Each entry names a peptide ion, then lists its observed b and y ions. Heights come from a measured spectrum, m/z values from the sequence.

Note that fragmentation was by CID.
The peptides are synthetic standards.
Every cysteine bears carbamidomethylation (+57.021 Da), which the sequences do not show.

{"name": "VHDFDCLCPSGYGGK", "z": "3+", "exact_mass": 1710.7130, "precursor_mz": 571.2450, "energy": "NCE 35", "msms": [[204.134, 2, "y2"], [212.613, 1, "y4++"], [237.135, 2, "b2"], [241.124, 2, "y5++"], [250.119, 1, "b4++"], [261.156, 18, "y3"], [307.632, 2, "b5++"], [333.166, 263, "y7++"], [387.647, 14, "b6++"], [413.182, 171, "y8++"], [424.219, 17, "y4"], [444.189, 158, "b7++"], [469.724, 23, "y9++"], [481.241, 21, "y5"], [499.230, 26, "b4"], [524.205, 791, "b8++"], [549.739, 16, "y10++"], [568.273, 1, "y6"], [607.252, 14, "y11++"], [614.257, 19, "b5"], [616.247, 28, "b10++"], [644.758, 8, "b11++"], [665.325, 1000, "y7"], [680.787, 8, "y12++"], [726.290, 30, "b12++"], [738.300, 7, "y13++"], [754.800, 12, "b13++"], [774.288, 54, "b6"], [783.311, 16, "b14++"], [825.356, 191, "y8"], [887.372, 117, "b7"], [938.440, 8, "y9"], [1047.402, 89, "b8"]]}

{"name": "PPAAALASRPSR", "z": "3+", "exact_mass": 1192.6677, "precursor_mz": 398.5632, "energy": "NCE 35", "msms": [[175.119, 4, "y1"], [180.106, 1, "y3++"], [195.113, 10, "b2"], [258.156, 1, "y4++"], [262.151, 1, "y2"], [266.150, 4, "b3"], [301.672, 2, "y5++"], [337.187, 7, "b4"], [337.191, 7, "y6++"], [359.204, 16, "y3"], [408.224, 3, "b5"], [418.243, 10, "b9++"], [429.251, 26, "y8++"], [464.770, 63, "y9++"], [466.769, 2, "b10++"], [500.288, 224, "y10++"], [510.285, 6, "b11++"], [515.305, 1, "y4"], [521.308, 7, "b6"], [548.815, 1000, "y11++"], [592.345, 3, "b7"], [602.337, 2, "y5"], [673.374, 1, "y6"], [679.377, 1, "b8"], [786.458, 1, "y7"], [928.532, 1, "y9"]]}

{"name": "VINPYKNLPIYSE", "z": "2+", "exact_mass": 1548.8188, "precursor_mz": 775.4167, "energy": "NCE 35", "msms": [[235.092, 62, "y2"], [327.203, 162, "b3"], [358.211, 1, "b6++"], [398.156, 271, "y3"], [424.255, 6, "b4"], [471.774, 2, "b8++"], [511.240, 19, "y4"], [520.300, 43, "b9++"], [563.793, 21, "y9++"], [576.842, 76, "b10++"], [587.319, 74, "b5"], [608.293, 1000, "y5"], [612.319, 113, "y10++"], [658.374, 451, "b11++"], [669.340, 551, "y11++"], [701.890, 458, "b12++"], [715.414, 48, "b6"], [721.377, 43, "y6"], [725.882, 24, "y12++"], [829.457, 40, "b7"], [835.420, 34, "y7"], [942.541, 977, "b8"], [963.515, 59, "y8"], [1039.594, 35, "b9"], [1126.578, 24, "y9"], [1152.678, 817, "b10"], [1223.631, 507, "y10"], [1315.741, 298, "b11"], [1337.674, 127, "y11"], [1402.773, 6, "b12"], [1450.758, 1, "y12"]]}

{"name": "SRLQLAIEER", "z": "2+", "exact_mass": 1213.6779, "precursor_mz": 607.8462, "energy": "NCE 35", "msms": [[175.119, 55, "y1"], [244.140, 46, "b2"], [299.687, 2, "b5++"], [304.162, 583, "y2"], [309.166, 3, "y5++"], [335.206, 3, "b6++"], [357.224, 19, "b3"], [391.748, 2, "b7++"], [433.204, 44, "y3"], [456.269, 4, "b8++"], [485.283, 37, "b4"], [486.280, 12, "y8++"], [520.790, 2, "b9++"], [546.288, 65, "y4"], [564.330, 29, "y9++"], [598.367, 133, "b5"], [617.325, 126, "y5"], [669.404, 98, "b6"], [730.409, 138, "y6"], [782.488, 176, "b7"], [858.468, 98, "y7"], [911.531, 1000, "b8"], [971.552, 219, "y8"], [1040.573, 250, "b9"]]}

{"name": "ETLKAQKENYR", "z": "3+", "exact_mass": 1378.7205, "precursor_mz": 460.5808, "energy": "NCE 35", "msms": [[175.119, 5, "y1"], [231.098, 1, "b2"], [272.160, 1, "b5++"], [291.138, 2, "y4++"], [336.190, 1, "b6++"], [338.182, 8, "y2"], [344.182, 3, "b3"], [355.185, 9, "y5++"], [400.237, 2, "b7++"], [419.214, 4, "y6++"], [452.225, 11, "y3"], [454.733, 1000, "y7++"], [464.759, 1, "b8++"], [472.277, 1, "b4"], [518.780, 16, "y8++"], [543.314, 1, "b5"], [575.322, 14, "y9++"], [581.268, 18, "y4"], [603.312, 2, "b10++"], [625.846, 8, "y10++"], [671.372, 1, "b6"], [709.363, 3, "y5"], [799.467, 1, "b7"], [837.421, 1, "y6"], [908.458, 1, "y7"], [928.510, 1, "b8"]]}

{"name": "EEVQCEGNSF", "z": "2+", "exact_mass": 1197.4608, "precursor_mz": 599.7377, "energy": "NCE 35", "msms": [[253.118, 170, "y2"], [259.092, 98, "b2"], [358.161, 151, "b3"], [367.161, 36, "y3"], [424.183, 279, "y4"], [486.219, 1000, "b4"], [553.225, 287, "y5"], [646.250, 264, "b5"], [713.256, 507, "y6"], [775.293, 590, "b6"], [832.314, 70, "b7"], [841.315, 206, "y7"], [940.383, 21, "y8"], [946.357, 268, "b8"], [1033.389, 350, "b9"], [1069.426, 8, "y9"]]}

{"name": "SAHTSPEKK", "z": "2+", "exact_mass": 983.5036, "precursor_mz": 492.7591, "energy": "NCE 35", "msms": [[147.113, 37, "y1"], [199.095, 3, "b4++"], [275.208, 79, "y2"], [296.135, 33, "b3"], [355.659, 8, "b7++"], [397.183, 224, "b4"], [413.725, 676, "y7++"], [419.706, 8, "b8++"], [449.243, 25, "y8++"], [484.215, 1000, "b5"], [501.303, 37, "y4"], [581.268, 12, "b6"], [588.335, 53, "y5"], [689.383, 103, "y6"], [710.310, 165, "b7"], [826.442, 6, "y7"], [838.405, 77, "b8"]]}

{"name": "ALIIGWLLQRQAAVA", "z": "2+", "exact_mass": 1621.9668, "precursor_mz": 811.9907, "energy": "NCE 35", "msms": [[260.160, 4, "y3"], [298.213, 2, "b3"], [331.198, 6, "y4"], [372.212, 1, "y7++"], [411.297, 3, "b4"], [459.256, 6, "y5"], [468.318, 6, "b5"], [485.296, 1, "y9++"], [578.335, 1, "y10++"], [582.866, 18, "b10++"], [615.357, 29, "y6"], [646.896, 102, "b11++"], [654.397, 66, "b6"], [663.388, 67, "y12++"], [682.414, 472, "b12++"], [717.933, 1000, "b13++"], [743.416, 22, "y7"], [767.467, 542, "b14++"], [767.481, 542, "b7"], [776.472, 27, "y14++"], [856.500, 17, "y8"], [880.565, 27, "b8"], [969.584, 5, "y9"], [1008.624, 31, "b9"], [1155.663, 6, "y10"], [1164.725, 33, "b10"], [1212.685, 9, "y11"], [1292.784, 31, "b11"], [1325.769, 15, "y12"], [1363.821, 29, "b12"], [1434.858, 16, "b13"], [1438.853, 1, "y13"]]}